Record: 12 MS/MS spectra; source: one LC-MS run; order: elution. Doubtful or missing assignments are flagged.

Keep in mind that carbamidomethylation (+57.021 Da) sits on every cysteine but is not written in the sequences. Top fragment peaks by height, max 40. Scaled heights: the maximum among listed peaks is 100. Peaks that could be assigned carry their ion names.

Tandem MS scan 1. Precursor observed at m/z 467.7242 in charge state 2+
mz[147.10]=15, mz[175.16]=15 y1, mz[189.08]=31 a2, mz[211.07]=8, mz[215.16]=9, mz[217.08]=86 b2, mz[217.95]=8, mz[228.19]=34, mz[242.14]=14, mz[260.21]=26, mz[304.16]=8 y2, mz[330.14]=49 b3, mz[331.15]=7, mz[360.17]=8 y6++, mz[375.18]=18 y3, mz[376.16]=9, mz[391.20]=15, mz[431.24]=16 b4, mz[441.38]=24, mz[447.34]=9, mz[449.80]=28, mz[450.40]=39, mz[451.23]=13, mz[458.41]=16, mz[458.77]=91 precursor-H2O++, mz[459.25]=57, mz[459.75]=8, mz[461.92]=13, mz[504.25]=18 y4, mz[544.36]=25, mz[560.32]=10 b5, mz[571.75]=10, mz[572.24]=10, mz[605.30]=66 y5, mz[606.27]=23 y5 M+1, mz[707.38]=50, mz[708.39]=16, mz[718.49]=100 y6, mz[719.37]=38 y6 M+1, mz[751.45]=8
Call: SELTEAER 99%
Elemental formula: C37H63N11O17; Measured neutral mass: 933.434 Da

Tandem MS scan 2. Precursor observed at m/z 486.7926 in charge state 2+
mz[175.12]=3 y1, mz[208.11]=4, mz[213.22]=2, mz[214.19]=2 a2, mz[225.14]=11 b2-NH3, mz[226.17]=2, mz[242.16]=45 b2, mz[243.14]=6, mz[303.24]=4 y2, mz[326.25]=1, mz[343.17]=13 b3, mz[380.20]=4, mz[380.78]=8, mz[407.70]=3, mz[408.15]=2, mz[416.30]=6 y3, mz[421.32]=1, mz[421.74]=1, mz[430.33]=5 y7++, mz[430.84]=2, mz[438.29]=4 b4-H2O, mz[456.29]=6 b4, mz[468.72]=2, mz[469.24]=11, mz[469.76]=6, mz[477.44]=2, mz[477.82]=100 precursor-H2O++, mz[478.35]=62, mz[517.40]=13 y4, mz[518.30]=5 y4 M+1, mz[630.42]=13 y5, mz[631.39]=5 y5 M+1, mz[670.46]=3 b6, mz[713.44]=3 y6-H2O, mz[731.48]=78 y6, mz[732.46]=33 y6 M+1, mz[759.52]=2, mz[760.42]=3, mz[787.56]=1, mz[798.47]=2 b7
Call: LQTLTLQR 99%
Elemental formula: C42H77N13O13; Measured neutral mass: 971.571 Da

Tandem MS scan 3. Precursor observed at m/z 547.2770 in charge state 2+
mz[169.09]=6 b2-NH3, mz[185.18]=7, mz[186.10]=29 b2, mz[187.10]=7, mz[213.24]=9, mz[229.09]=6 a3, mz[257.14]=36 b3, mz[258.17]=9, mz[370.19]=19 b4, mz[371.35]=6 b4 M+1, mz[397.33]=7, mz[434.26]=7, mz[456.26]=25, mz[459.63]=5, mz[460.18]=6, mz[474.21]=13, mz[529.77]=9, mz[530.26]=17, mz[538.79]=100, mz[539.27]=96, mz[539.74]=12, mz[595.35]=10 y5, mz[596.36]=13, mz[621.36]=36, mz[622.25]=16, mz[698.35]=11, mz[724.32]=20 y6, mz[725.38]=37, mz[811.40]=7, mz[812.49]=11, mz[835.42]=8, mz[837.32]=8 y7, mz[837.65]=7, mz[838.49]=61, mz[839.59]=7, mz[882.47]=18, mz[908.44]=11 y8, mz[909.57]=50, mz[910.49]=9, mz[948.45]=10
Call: NAALEYDGIK 90%
Elemental formula: C48H76N12O17; Measured neutral mass: 1092.539 Da

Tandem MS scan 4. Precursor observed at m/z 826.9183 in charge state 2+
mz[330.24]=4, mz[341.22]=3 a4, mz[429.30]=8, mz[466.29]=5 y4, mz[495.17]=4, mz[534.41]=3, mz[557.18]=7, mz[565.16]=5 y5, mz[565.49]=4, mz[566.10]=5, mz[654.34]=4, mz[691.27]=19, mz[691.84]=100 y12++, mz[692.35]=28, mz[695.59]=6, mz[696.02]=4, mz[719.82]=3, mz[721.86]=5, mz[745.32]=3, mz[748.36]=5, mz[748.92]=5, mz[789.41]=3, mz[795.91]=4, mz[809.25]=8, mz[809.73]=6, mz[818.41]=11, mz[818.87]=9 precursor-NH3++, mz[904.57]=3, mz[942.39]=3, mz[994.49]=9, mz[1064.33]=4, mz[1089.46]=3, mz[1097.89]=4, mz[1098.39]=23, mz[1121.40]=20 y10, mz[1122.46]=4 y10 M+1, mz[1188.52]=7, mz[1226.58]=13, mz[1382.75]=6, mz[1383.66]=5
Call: SAIPYQSNQVVYGAR 90%
Elemental formula: C73H113N21O23; Measured neutral mass: 1651.822 Da

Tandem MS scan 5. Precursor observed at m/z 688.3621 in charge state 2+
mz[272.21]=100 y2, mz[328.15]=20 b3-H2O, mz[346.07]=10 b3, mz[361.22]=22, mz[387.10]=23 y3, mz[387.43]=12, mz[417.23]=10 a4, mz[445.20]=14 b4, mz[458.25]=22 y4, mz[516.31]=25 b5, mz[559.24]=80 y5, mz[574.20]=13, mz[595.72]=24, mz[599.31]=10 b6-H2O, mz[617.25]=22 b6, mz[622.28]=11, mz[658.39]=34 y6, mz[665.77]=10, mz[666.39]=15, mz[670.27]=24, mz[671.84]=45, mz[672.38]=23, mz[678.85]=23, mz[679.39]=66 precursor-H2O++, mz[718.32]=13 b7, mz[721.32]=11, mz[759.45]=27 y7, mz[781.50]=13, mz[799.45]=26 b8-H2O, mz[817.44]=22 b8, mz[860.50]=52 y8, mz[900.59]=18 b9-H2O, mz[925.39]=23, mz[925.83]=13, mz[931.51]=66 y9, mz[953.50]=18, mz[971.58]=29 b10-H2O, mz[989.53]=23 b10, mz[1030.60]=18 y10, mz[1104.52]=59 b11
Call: MTLVATTVTADPR 99%
Elemental formula: C58H102N16O20S; Measured neutral mass: 1374.710 Da

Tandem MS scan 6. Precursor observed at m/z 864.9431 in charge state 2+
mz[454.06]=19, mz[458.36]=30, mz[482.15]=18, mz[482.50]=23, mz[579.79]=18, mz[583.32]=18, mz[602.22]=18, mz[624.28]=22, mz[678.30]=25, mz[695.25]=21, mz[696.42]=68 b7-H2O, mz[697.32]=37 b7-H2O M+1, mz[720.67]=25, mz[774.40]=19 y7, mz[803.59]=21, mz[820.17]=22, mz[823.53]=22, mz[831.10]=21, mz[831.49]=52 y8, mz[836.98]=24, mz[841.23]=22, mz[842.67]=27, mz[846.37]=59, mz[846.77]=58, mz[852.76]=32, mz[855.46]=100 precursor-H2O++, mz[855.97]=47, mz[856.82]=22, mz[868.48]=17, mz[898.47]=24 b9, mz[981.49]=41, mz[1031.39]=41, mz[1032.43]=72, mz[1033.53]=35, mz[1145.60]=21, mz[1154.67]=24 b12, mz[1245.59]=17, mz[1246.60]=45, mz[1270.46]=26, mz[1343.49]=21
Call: ANAQIESALGAQSAELR 60%
Measured neutral mass: 1727.872 Da

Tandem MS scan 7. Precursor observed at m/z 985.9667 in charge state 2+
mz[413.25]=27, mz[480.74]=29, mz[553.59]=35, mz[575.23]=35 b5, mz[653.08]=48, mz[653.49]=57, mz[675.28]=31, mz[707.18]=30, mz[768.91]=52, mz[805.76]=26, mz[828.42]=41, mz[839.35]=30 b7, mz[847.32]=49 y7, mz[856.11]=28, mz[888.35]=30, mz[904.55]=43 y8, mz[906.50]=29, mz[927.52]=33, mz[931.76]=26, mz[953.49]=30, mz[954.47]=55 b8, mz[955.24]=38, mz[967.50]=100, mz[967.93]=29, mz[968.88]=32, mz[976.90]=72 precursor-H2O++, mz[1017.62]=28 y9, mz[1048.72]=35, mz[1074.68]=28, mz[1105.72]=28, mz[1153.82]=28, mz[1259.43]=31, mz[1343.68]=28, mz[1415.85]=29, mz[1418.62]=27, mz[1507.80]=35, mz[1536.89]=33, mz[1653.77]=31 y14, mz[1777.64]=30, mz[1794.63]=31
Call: DAMKETYDLGLETTQQK 90%
Elemental formula: C83H135N21O32S; Measured neutral mass: 1969.919 Da

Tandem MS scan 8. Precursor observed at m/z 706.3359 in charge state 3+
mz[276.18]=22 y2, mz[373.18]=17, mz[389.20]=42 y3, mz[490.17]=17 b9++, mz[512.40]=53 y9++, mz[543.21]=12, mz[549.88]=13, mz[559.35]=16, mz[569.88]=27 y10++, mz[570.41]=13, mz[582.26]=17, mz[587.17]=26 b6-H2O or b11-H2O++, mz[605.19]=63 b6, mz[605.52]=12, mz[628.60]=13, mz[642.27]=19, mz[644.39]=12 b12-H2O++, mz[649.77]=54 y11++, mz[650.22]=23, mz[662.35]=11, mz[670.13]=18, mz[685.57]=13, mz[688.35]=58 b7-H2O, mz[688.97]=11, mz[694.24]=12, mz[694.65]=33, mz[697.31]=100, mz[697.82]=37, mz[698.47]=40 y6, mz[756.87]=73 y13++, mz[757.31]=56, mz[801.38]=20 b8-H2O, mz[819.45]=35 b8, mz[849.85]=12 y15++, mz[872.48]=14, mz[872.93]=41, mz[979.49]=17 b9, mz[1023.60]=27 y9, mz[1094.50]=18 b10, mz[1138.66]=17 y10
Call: DTTTGETLCDPNNPVILEK 90%
Elemental formula: C88H145N23O35S; Measured neutral mass: 2115.986 Da

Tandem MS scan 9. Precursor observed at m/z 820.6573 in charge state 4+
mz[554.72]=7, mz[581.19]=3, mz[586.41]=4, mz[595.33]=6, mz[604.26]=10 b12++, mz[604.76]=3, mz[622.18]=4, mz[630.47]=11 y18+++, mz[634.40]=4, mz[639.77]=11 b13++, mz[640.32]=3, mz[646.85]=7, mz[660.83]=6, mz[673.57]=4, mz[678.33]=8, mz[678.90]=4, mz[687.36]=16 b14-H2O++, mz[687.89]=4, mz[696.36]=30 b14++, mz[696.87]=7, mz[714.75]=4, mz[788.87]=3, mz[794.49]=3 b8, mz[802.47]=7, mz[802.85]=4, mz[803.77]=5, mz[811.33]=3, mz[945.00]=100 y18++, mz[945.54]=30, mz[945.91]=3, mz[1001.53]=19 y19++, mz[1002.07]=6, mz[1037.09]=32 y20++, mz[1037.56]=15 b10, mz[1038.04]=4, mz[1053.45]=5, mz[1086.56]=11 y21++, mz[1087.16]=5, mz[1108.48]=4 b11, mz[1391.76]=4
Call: GRGTTTGYDQAVALPALQAGGDESLFAENNKK 60%
Measured neutral mass: 3278.600 Da

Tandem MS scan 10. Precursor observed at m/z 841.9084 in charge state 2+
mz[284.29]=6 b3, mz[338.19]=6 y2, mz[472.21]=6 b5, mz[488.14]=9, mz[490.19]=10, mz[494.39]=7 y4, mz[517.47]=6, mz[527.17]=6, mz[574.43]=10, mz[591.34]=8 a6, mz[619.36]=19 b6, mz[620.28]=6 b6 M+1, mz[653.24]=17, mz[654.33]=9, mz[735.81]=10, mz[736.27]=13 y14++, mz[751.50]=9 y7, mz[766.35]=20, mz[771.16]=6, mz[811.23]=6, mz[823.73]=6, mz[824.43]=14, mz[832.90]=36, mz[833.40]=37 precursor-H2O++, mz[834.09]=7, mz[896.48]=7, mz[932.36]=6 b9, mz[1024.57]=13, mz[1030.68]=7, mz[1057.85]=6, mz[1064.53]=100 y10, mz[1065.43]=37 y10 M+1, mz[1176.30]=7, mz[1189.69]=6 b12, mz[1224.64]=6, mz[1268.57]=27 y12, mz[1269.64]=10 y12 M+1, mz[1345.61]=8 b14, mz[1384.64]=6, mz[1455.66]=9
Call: VIAMGFPSEGAEGVYR 99%
Elemental formula: C75H115N19O23S; Measured neutral mass: 1681.802 Da

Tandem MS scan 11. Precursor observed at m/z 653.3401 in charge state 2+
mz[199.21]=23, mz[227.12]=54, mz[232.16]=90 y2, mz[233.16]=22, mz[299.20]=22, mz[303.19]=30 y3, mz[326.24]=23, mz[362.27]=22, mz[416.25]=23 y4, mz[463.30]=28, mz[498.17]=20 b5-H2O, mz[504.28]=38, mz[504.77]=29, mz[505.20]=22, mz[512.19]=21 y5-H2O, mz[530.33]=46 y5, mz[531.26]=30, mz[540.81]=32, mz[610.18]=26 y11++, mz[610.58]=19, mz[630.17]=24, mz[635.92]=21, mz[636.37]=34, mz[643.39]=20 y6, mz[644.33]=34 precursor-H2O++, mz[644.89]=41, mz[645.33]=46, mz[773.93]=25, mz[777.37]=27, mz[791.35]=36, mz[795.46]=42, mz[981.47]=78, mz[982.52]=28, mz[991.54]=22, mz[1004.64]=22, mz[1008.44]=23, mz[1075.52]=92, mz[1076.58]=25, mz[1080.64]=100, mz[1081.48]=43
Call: SVEAEFLNIAGR 99%
Elemental formula: C57H92N16O19; Measured neutral mass: 1304.666 Da

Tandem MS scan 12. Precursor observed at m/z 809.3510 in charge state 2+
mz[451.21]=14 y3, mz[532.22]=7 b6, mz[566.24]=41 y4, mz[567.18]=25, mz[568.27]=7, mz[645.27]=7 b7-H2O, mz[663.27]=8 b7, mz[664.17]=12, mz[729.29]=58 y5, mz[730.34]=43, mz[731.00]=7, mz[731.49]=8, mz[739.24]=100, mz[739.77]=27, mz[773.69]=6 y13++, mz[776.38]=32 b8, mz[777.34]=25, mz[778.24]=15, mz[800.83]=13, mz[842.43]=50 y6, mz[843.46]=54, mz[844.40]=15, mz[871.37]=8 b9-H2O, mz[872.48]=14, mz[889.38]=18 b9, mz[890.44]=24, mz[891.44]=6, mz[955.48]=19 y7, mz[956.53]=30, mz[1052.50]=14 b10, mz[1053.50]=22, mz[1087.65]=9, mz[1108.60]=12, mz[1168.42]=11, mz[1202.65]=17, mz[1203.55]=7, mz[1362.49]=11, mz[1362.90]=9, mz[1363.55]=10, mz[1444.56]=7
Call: AGGACDMILYDFER 99%
Elemental formula: C69H104N18O23S2; Measured neutral mass: 1616.687 Da

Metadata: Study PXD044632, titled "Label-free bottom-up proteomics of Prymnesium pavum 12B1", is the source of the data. Species sampled: Prymnesium parvum. Recorded for this sample: strain: 12B1; material: lyophilized cell pellet; extract: tryptic peptides (urea/SDS lysate). Proteolysis: trypsin. Fragmentation: CID; instrument: Orbitrap Fusion. The fragment scans are low resolution (about ±0.5 m/z).